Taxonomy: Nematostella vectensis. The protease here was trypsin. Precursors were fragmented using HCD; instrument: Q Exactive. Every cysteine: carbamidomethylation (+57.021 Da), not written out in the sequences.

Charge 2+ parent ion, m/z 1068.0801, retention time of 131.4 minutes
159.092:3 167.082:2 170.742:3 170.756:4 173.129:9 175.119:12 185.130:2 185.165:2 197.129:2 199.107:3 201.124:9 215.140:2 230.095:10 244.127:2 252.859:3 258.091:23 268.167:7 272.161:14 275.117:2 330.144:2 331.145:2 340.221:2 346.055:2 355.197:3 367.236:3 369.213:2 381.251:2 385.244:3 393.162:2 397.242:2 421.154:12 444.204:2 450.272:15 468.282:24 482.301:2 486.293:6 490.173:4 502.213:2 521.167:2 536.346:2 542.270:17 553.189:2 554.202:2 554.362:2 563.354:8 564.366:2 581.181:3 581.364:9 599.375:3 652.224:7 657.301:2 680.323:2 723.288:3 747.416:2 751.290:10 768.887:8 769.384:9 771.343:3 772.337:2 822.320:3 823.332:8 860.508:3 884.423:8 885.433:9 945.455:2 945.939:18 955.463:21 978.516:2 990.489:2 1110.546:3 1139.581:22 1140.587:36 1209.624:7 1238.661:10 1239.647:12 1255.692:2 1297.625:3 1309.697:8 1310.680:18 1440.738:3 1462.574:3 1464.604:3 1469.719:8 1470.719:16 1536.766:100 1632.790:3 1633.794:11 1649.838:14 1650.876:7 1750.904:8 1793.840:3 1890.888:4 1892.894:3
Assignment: TVALTLPETGYELSVTWVR (90%)
Chemical formula: C98H155N23O30 | Monoisotopic mass: 2134.1310 Da | Precursor error: +6.8 ppm | Explained intensity: 38% | Neutral mass: 2134.146 Da
What each peak is:
159.092 Imm-W
173.129 a2
175.119 y1
201.124 b2
272.161 b3
367.236 b4-H2O
385.244 b4
468.282 b5-H2O
486.293 b5
581.364 b6-H2O
599.375 b6
747.416 y6
768.887 y13 2+
769.384 y13 2+ isotope
860.508 y7
1209.624 y10
1310.680 y11
1536.766 y13
1649.838 y14
1750.904 y15
Further peaks fit a co-eluting peptide: SGVPCYCAVALALNDFGYR/2 at m/z 1067.00, with b3 244.127, y4 542.270, y5 657.301, y6 771.343, y7 884.423, y8 955.463, y10 1139.581, y11 1238.661, y12 1309.697, y13 1469.719, y14 1632.790